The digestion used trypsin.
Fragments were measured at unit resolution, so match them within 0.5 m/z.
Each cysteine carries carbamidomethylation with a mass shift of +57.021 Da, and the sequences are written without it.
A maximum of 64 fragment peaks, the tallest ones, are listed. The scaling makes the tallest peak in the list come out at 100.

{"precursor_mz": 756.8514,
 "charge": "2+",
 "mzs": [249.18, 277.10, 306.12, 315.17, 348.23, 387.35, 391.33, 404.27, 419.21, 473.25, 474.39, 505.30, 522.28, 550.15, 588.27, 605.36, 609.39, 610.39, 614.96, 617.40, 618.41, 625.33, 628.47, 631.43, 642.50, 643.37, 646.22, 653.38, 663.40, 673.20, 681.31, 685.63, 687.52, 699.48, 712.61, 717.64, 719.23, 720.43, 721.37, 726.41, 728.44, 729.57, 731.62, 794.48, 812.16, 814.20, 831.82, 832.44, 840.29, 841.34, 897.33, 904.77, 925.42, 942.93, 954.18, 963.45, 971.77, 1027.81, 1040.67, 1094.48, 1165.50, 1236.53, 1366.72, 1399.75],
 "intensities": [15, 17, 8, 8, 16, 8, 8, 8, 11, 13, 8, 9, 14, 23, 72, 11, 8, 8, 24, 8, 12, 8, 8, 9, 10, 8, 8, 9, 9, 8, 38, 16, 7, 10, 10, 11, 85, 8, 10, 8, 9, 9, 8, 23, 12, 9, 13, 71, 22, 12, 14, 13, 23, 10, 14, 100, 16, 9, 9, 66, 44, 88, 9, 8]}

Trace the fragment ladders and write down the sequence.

Since the precursor at m/z 756.8514 has charge 2+, its neutral mass is 1511.688 Da.

y ions in order from the C-terminus, measured from water plus a proton (19.018):
y? 473.25: +454.23 = an unread stretch
y? 588.27: +115.02 = D
y? 719.23: +130.96 = M
y? 832.44: +113.21 = L/I
y? 963.45: +131.01 = M
y? 1094.48: +131.03 = M
y? 1165.50: +71.02 = A
y? 1236.53: +71.03 = A
y? 1399.75: +163.22 = Y
Subtracting the last y ion from MH+: 112.95 = L/I

b ions, from the N-terminus, starting at a proton (1.007):
b2 277.10: +276.09 = a gap that may be E + F, or E + M(+15.99), or L/I + Y (this step gives no order)
b3 348.23: +71.13 = A
b4 419.21: +70.98 = A
b5 550.15: +130.94 = M
b6 681.31: +131.16 = M
b7 794.48: +113.17 = L/I
b8 925.42: +130.94 = M
b? 1366.72: +441.30 = an unread stretch
Step from the final b ion to the whole peptide (MH+ - H2O): 127.96 = K/Q

The complement of y 473.25 lies 326.27 from b 1366.72: tentatively Y + Y

So far the sequence reads LYAAMMLMD[326.27 Da](K/Q), with masses in place of the unread parts. Leu and Ile weigh the same, so both are written L.

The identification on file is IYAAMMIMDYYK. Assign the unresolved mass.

YY weighs 326.127, for the gap of 326.27.
Calculated mass 1511.686 Da; observed 1511.688 Da.

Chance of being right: 0.99
Explained peaks:
963.45: y7
1236.53: y10
719.23: y5
588.27: y4
832.44: y6
1094.48: y8
1165.50: y9
681.31: b6
794.48: b7
925.42: b8
550.15: b5
277.10: b2
348.23: b3
249.18: a2
522.28: a5
473.25: y3
419.21: b4
663.40: b6-H2O
1366.72: b11
391.33: a4
720.43: y5 isotope
1399.75: y11